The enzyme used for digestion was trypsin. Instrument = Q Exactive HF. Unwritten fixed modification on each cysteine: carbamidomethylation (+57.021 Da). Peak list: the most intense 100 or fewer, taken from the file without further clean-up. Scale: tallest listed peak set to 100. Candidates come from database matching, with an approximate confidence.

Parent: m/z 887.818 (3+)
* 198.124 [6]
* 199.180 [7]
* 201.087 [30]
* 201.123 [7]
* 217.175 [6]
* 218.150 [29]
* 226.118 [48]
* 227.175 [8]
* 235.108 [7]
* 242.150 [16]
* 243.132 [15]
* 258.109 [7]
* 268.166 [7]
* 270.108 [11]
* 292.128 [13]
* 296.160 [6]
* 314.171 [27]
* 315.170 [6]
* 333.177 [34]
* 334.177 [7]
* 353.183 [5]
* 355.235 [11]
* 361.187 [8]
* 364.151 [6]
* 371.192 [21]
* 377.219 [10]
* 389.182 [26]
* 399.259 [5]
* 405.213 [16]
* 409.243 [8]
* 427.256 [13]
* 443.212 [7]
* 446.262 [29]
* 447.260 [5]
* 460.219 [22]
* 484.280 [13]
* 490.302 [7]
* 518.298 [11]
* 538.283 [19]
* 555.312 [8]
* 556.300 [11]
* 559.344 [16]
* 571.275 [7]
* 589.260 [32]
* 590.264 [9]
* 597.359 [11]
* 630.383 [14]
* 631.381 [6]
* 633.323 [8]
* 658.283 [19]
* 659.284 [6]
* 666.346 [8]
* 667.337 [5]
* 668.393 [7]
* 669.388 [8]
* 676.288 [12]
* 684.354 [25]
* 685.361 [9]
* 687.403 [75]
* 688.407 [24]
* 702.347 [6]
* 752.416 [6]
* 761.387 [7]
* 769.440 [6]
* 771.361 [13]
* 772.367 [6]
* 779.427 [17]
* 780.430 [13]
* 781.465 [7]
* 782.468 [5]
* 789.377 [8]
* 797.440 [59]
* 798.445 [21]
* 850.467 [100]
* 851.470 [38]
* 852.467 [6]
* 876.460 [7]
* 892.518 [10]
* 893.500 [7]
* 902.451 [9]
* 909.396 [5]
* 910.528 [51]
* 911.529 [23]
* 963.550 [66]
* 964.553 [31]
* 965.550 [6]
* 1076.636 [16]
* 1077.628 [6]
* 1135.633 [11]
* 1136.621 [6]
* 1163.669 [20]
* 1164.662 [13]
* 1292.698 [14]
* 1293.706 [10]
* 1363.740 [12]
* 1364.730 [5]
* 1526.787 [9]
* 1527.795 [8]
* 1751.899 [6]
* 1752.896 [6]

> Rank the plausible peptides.
1. EAILEQLLPQYAESLIYGAIIDAK (99%)

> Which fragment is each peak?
{"198.124": "PQ-CO internal", "199.180": "IL-CO internal", "201.087": "b2", "201.123": "y2-NH3", "218.150": "y2", "226.118": "PQ internal", "227.175": "IL internal", "235.108": "YA internal", "242.150": "QL internal", "243.132": "LE internal", "258.109": "EQ internal", "292.128": "QY internal", "296.160": "b3-H2O", "314.171": "b3", "315.170": "y3-H2O", "333.177": "y3", "334.177": "IYG internal", "353.183": "LEQ-H2O internal", "355.235": "QLL internal", "364.151": "YAE internal", "371.192": "LEQ internal", "389.182": "PQY internal", "399.259": "a4", "405.213": "IYGA internal", "409.243": "b4-H2O", "427.256": "b4", "446.262": "y4", "447.260": "LIYG internal", "460.219": "PQYA internal", "484.280": "ILEQ internal", "538.283": "b5-H2O", "556.300": "b5", "559.344": "y5", "589.260": "PQYAE internal", "590.264": "PQYAE internal iso1", "630.383": "y6", "631.381": "y6 iso1", "666.346": "b6-H2O", "667.337": "b6-NH3", "669.388": "y7-H2O", "684.354": "b6", "685.361": "b6 iso1", "687.403": "y7", "688.407": "y7 iso1", "769.440": "a7", "779.427": "b7-H2O", "780.430": "b7-H2O iso1", "797.440": "b7", "798.445": "b7 iso1", "850.467": "y8", "851.470": "y8 iso1", "852.467": "y8 iso2", "876.460": "y16++", "892.518": "b8-H2O", "893.500": "b8-NH3", "910.528": "b8", "911.529": "b8 iso1", "963.550": "y9", "964.553": "y9 iso1", "965.550": "y9 iso2", "1076.636": "y10", "1135.633": "b10", "1163.669": "y11", "1164.662": "y11 iso1", "1292.698": "y12", "1293.706": "y12 iso1", "1363.740": "y13", "1751.899": "y16", "1752.896": "y16 iso1"}

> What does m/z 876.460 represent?
m/z 876.460 is due to y16++, that is, the last 16 residues (PQYAESLIYGAIIDAK), charge 2+.